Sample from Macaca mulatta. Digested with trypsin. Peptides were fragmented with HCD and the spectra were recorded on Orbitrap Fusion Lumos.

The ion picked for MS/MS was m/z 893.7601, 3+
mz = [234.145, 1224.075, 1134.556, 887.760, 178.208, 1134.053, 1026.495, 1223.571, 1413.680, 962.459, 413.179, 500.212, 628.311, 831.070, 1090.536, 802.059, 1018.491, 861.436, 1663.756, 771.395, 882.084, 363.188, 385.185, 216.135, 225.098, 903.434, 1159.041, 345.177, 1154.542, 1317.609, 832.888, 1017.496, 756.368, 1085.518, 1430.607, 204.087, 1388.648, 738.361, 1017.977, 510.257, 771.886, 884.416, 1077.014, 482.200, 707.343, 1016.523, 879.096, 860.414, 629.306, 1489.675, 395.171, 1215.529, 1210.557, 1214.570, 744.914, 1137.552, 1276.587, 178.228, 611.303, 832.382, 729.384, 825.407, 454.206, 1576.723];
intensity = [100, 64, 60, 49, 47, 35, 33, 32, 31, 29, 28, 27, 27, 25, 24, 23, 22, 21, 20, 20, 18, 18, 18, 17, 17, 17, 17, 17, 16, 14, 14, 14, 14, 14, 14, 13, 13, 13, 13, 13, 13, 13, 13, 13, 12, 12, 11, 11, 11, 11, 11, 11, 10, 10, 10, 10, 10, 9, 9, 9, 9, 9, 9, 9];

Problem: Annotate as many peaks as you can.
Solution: y2 (234.145) | b22++ iso1 (1224.075) | y20++ iso1 (1134.556) | p-H2O+++ (887.760) | y20++ (1134.053) | y18++ (1026.495) | b22++ (1223.571) | y17++ (962.459) | b4 (413.179) | b5 (500.212) | b6 (628.311) | y22+++ (831.070) | y19++ (1090.536) | y21+++ (802.059) | y15 (1663.756) | y3 (363.188) | a4 (385.185) | y2-H2O (216.135) | internal-SH (225.098) | b8 (903.434) | b21++ (1159.041) | y3-H2O (345.177) | y10 (1154.542) | y11 (1317.609) | y15++ iso1 (832.888) | b7 (756.368) | b20++ (1085.518) | y12 (1388.648) | b7-H2O (738.361) | y18-NH3++ (1017.977) | y4 (510.257) | b5-H2O (482.200) | b9 (1016.523) | b4-H2O (395.171) | b22-H2O++ (1214.570) | y5 (611.303) | y15++ (832.382) | y14 (1576.723)

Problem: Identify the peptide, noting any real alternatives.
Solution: TSSHSKQFISSTAYNREGSTFESK (99%)